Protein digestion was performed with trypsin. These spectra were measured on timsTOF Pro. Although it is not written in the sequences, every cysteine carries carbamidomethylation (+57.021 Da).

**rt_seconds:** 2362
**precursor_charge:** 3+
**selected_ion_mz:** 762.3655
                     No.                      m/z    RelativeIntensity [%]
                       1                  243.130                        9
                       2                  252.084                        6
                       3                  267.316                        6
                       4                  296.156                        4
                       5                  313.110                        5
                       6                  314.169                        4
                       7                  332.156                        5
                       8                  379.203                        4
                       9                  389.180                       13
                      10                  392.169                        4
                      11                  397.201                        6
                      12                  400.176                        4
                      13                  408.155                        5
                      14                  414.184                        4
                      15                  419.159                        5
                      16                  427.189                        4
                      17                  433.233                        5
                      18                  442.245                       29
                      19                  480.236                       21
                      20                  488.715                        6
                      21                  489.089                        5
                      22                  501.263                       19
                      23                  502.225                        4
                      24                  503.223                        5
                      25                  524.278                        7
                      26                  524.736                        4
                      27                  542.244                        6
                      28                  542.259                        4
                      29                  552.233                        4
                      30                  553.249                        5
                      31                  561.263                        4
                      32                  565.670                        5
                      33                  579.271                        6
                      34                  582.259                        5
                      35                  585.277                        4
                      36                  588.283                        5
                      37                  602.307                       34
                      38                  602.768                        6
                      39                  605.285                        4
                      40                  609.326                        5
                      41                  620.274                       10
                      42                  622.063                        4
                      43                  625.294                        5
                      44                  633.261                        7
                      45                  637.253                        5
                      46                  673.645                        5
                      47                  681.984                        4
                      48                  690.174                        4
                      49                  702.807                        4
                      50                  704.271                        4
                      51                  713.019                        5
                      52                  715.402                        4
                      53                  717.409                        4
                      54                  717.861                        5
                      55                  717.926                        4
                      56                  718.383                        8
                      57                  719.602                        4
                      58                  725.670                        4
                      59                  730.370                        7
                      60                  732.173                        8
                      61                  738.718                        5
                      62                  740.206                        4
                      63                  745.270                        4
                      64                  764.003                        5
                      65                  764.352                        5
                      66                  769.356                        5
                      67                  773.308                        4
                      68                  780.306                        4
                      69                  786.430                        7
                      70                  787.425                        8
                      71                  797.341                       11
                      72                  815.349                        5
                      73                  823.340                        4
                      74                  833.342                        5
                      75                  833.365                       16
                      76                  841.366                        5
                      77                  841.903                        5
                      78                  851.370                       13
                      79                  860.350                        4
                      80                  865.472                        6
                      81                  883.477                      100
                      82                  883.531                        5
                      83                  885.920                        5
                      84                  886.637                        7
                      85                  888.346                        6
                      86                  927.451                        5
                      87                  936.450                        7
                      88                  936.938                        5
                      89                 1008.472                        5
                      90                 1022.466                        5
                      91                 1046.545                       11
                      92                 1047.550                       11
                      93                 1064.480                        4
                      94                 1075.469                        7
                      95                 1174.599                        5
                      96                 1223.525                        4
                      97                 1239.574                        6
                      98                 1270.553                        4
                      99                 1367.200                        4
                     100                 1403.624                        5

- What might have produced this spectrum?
  ELATTSTM[+15.9949]PYQYPALTPEQK
How sure: almost certain

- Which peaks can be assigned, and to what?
  243.130	b2
296.156	b3-H2O
314.169	b3
332.156	int YPA
389.180	int PYQ
397.201	b4-H2O
408.155	int M[+15.9949]PY
433.233	y8-H2O(2+)
442.245	y8(2+)
501.263	y4
585.277	b6-H2O
602.307	y5
715.402	y6
717.861	y12(2+)
786.430	y7
833.365	b8-H2O
841.903	y14(2+)
851.370	b8
865.472	y8-H2O
883.477	y8
1046.545	y9
1047.550	y9 iso1
1174.599	y10

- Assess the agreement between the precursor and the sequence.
  We calculate m/z 762.3717, so the error is -8.2 ppm.

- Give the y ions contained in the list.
  y4, y5, y6, y7, y8, y9, y10, y12 and y14.